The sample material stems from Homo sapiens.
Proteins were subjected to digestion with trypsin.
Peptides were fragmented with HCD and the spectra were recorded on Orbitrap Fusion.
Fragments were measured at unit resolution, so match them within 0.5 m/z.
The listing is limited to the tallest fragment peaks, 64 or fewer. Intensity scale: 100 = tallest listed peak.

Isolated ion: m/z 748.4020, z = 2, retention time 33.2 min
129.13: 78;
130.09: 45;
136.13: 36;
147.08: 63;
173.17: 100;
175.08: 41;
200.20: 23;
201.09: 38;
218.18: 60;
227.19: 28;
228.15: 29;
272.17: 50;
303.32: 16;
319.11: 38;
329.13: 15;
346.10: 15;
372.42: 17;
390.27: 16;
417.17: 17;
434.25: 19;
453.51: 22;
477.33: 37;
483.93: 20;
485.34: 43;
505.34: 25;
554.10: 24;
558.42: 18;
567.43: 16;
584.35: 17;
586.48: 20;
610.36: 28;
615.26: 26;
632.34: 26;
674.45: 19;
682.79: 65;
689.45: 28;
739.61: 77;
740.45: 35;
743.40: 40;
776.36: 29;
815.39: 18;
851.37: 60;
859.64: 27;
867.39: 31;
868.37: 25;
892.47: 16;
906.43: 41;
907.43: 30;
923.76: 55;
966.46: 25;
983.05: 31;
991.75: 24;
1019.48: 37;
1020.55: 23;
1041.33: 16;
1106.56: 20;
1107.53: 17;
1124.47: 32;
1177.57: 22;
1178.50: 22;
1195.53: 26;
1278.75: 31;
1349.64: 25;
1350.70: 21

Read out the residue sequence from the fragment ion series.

Precursor: m/z 748.4020; charge: 2+; neutral mass: 1494.789 Da.

Stepping through the y ions from the C-terminus, beginning from water plus a proton (19.018):
y1 147.08: +128.06 = K/Q
y2 218.18: +71.10 = A
y3 319.11: +100.93 = T
y4 390.27: +71.16 = A
y5 477.33: +87.06 = S
How far from the last y ion to MH+? 1018.47 = a gap (residues unknown)

b ladder from the N-terminus, baseline proton = 1.007:
b ion 417.17: +416.16 = a gap (residues unknown)
b ion 615.26: +198.09 = a gap that fits P + T, or V + V (order open)
b ion 743.40: +128.14 = K/Q
b ion 906.43: +163.03 = Y
b ion 1019.48: +113.05 = L/I
b ion 1106.56: +87.08 = S
b ion 1177.57: +71.01 = A
b ion 1278.75: +101.18 = T
b ion 1349.64: +70.89 = A
From the final b ion to the full peptide (MH+, water subtracted): 128.15 = K/Q

So far the sequence reads (416.16 Da)(198.09 Da)(K/Q)YLSATA(K/Q), with masses in place of the unread parts. Mass does not tell L from I, so L stands for either.

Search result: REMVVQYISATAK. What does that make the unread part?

REM weighs 416.184, for the gap of 416.16.
VV weighs 198.137, for the gap of 198.09.
Calculated mass 1494.786 Da; observed 1494.789 Da.

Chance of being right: 0.99
Assignments: 147.08 y1 +K, 218.18 y2 +A, 319.11 y3 +T, 390.27 y4 +A, 477.33 y5 +S, 417.17 b3 +REM, 615.26 b5 +VV, 743.40 b6 +Q, 906.43 b7 +Y, 1019.48 b8 +I, 1106.56 b9 +S, 1177.57 b10 +A, 1278.75 b11 +T, 1349.64 b12 +A, 200.20 y2-H2O, 201.09 y2-NH3, 129.13 a1, 739.61 p-H2O++, 136.13 imm Y, 907.43 b7 isotope, 1020.55 b8 isotope, 1107.53 b9 isotope, 1350.70 b12 isotope